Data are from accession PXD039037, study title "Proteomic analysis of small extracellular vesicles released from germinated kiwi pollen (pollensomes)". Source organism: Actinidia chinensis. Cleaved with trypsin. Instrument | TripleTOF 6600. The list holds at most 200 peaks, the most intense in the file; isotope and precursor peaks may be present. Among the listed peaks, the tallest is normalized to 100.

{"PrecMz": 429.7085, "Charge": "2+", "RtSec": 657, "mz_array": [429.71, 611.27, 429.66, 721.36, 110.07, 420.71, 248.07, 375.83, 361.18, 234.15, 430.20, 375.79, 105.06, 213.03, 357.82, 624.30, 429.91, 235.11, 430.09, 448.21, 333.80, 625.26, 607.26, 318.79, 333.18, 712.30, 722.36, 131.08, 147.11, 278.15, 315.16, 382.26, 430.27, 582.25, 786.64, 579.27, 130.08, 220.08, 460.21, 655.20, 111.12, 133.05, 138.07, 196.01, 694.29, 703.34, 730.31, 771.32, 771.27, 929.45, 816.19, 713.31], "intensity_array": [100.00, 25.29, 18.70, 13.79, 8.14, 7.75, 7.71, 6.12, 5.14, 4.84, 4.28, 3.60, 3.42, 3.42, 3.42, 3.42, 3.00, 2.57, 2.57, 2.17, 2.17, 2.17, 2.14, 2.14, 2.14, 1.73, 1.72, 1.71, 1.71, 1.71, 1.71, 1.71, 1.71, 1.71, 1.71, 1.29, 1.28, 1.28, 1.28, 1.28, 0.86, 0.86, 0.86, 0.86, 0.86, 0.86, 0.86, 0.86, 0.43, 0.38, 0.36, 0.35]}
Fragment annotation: {"147.11": "y1 +K", "234.15": "y2 +S", "624.30": "y5 +FNE", "721.36": "y6 +P", "361.18": "y6++", "625.26": "b5", "712.30": "b6 +S", "130.08": "y1-NH3", "703.34": "y6-H2O", "607.26": "b5-H2O", "694.29": "b6-H2O", "420.71": "precursor-H2O++", "429.71": "precursor++", "110.07": "H immonium", "713.31": "b6 isotope", "722.36": "y6 isotope"}
Interpretation: HPFNESK
Certainty: 0.80
Other possibilities: none of these, probability 0.20